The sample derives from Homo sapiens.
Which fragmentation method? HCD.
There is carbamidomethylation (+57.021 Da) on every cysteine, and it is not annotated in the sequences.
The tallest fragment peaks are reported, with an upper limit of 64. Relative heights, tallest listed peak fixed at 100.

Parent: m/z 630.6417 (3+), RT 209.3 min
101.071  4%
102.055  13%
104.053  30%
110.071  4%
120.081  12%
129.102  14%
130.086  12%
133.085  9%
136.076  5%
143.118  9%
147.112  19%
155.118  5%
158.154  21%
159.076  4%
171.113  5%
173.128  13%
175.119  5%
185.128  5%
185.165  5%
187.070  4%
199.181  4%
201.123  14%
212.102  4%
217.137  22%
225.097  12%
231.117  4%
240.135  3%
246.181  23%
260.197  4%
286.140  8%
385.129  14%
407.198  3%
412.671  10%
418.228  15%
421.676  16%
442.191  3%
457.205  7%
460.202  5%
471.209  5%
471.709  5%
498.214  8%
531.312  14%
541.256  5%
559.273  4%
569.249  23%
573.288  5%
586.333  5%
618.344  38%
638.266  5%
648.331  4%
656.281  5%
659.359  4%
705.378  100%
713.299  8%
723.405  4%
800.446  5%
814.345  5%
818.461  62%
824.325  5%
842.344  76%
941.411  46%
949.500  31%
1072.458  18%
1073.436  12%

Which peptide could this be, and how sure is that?
SHCLASGEVMISSLGDVK
Est. probability: 99%

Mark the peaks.
y(1) (147.11), y(2) (246.18), y(4) (418.23), y(5) (531.31), y(6) (618.34), y(7) (705.38), y(8) (818.46), y(9) (949.50), b(2) (225.10), b(3) (385.13), b(4) (498.21), b(5) (569.25), b(6) (656.28), b(7) (713.30), b(8) (842.34), b(8)++ (421.68), b(9) (941.41), b(9)++ (471.21), b(10) (1072.46), y(1)-H2O (129.10), y(1)-NH3 (130.09), y(8)-H2O (800.45), b(6)-H2O (638.27), b(8)-H2O++ (412.67), a(5) (541.26), a(8) (814.35), internal LG-CO (143.12), internal AS (159.08), internal LG (171.11), internal IS-CO (173.13), internal LA (185.13), internal GE (187.07), internal IS (201.12), internal VM (231.12), internal GEV (286.14), imm(E) (102.06), imm(M) (104.05), imm(H) (110.07), b(9)++ 13C (471.71)

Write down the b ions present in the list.
b2, b3, b4, b5, b6, b7, b8, b9 and b10.

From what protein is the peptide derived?
Methanethiol oxidase (SELENBP1, Q13228), residues 139 to 156.

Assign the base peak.
m/z 705.378: y(7), the last 7 residues (SSLGDVK), charge 1+.

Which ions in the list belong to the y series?
y1, y2, y4, y5, y6, y7, y8 and y9.